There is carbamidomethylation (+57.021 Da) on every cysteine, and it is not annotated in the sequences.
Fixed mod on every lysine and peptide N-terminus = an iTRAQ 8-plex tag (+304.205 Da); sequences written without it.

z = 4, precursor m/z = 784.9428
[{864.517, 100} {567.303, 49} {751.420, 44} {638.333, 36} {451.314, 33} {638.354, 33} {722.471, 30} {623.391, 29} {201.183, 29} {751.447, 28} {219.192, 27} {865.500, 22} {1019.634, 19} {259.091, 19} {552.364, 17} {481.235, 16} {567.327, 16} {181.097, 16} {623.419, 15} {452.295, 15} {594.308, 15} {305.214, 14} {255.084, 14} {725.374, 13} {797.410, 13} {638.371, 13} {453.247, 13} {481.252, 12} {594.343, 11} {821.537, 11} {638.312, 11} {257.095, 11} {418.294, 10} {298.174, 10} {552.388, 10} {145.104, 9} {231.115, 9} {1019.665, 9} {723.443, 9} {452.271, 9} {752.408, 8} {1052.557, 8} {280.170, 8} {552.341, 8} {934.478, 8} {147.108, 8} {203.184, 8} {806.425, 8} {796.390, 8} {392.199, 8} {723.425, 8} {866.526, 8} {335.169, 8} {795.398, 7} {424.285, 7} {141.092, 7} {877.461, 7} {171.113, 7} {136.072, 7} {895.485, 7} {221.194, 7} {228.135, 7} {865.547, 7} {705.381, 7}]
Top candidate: FDAILPPGTGAIMAVGSSQPTVVATK
Probability correct: 90%
Other possibilities: none
Molecular formula: C127[13C]14H234N34[15N]2O41S
Explained intensity: 44%
Bond coverage: 11 of 25
Measured neutral mass: 3135.742 Da
Annotated peaks: 451.31 y1+, 552.36 y2+, 623.39 y3+, 722.47 y4+, 821.54 y5+, 1019.63 y7+, 452.27 b1+, 567.30 b2+, 638.35 b3+, 751.42 b4+, 864.52 b5+, 424.29 a1+, 723.43 a4+, 228.14 internal-AVG, 298.17 internal-PTV, 481.24 internal-PPGTGA, 305.21 cleaved tag

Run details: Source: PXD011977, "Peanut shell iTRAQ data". The origin of the sample is Arachis hypogaea. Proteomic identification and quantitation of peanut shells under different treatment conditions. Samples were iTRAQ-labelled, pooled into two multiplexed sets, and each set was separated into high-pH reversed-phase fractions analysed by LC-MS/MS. Digest: trypsin. Tandem mass spectra were obtained on TripleTOF 5600.